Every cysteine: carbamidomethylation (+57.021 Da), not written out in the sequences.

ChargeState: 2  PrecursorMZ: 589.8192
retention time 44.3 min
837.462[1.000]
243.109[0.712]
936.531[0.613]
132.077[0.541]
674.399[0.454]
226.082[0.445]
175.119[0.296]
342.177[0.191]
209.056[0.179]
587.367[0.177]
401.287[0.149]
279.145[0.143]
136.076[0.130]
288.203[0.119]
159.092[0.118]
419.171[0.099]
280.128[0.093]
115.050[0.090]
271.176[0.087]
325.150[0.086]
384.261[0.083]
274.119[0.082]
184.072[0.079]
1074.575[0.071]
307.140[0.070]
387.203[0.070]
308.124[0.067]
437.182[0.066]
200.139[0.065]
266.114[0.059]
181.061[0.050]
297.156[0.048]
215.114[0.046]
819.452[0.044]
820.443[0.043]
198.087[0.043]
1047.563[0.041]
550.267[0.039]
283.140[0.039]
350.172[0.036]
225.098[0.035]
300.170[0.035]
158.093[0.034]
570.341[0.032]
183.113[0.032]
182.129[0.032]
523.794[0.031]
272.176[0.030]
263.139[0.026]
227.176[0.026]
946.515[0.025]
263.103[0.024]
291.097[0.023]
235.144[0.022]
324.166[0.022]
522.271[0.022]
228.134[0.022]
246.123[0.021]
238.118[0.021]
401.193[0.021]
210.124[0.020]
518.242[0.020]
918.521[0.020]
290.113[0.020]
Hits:
#1 NQVYSWLLR - 99%
Modified residues: none | Mass error: -0.5 ppm | Stretches of unproven order: N1-Q2
Ion assignments: y6 at 837.462 | b2 at 243.109 | y7 at 936.531 | y5 at 674.399 | b2-17 at 226.082 | y1 at 175.119 | b3 at 342.177 | y4 at 587.367 | y3 at 401.287 | Imm-Y at 136.076 | y2 at 288.203 | Imm-W at 159.092 | int. YSW-18 at 419.171 | y2-17 at 271.176 | b3-17 at 325.150 | y3-17 at 384.261 | int. SW at 274.119 | int. SWL at 387.203 | int. YSW at 437.182 | int. QV-28 at 200.139 | a2 at 215.114 | y6-18 at 819.452 | y6-17 at 820.443 | y8-17 at 1047.563 | int. YSWL at 550.267 | int. VYS at 350.172 | b2-18 at 225.098 | int. WL at 300.170 | y1-17 at 158.093 | y4-17 at 570.341 | y8-18(2+) at 523.794 | int. WL-28 at 272.176 | int. VY at 263.139 | int. LL at 227.176 | int. VY-28 at 235.144 | b3-18 at 324.166 | int. QV at 228.134 | int. SW-28 at 246.123 | y7-18 at 918.521

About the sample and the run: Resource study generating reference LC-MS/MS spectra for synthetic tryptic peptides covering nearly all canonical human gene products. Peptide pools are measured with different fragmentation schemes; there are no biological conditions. Sample conditions: run type: standard. The fragments were produced by HCD. These are synthetic peptides, not a digest.